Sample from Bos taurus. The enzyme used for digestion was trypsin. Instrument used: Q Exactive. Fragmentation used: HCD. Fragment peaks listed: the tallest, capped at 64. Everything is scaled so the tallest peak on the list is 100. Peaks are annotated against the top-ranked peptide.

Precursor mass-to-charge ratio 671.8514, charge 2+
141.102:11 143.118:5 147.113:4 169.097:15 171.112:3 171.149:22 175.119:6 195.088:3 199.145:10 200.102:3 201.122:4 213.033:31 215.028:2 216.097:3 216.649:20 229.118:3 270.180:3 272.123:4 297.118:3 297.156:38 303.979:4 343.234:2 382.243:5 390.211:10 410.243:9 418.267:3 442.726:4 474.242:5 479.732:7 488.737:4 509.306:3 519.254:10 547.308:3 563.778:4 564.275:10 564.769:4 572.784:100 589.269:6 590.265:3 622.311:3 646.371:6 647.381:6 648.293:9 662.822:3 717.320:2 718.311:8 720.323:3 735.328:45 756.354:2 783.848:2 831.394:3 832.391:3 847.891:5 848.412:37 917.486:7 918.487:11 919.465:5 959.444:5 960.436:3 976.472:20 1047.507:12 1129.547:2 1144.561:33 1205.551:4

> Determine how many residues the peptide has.
The peptide is 13 residues long.

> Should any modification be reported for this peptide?
No, there is none to report.

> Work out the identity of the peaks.
y1 +R	175.119
y4 +GSA	390.211
y5 +E	519.254
y6 +E	648.293
y7 +S	735.328
y8 +L	848.412
y9 +Q	976.472
y9²⁺	488.737
y10 +A	1047.507
y11 +P	1144.561
y11²⁺	572.784
y12²⁺ +V	622.311
b2 +VV	199.145
y7-H2O	717.320
y7-NH3	718.311
y8-NH3	831.394
y9-NH3	959.444
y9-H2O²⁺	479.732
y11-H2O²⁺	563.778
y11-NH3²⁺	564.275
a2	171.149
int PA-CO	141.102
int PA	169.097
int AQ	200.102
int LS	201.122
int GSA	216.097
int PAQ	297.156
int PAQL	410.243
y8-NH3 M+1	832.391

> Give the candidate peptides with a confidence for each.
- VVPAQLSEEGSAR [0.99]